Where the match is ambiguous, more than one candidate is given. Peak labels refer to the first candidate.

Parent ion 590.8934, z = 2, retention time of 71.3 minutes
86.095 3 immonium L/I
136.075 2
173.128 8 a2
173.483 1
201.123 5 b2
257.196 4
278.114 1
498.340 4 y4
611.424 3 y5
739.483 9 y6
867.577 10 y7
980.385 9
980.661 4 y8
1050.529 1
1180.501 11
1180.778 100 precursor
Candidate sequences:
* SLIKQIPRIL | 99%
PTMs: none | Formula: C55H101N15O13 | Precursor error: +1.6 ppm | Bond coverage: 5 of 9 | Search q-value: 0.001 | Protein match: Large ribosomal subunit protein uL1 (RPL10A, P62906) | Residues: 115-124 | Taxon: Homo sapiens | Neutral mass: 1179.772 Da

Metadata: The origin of the sample is Homo sapiens. Digestion protocol: none (no protease). The peptides were measured on Orbitrap Fusion.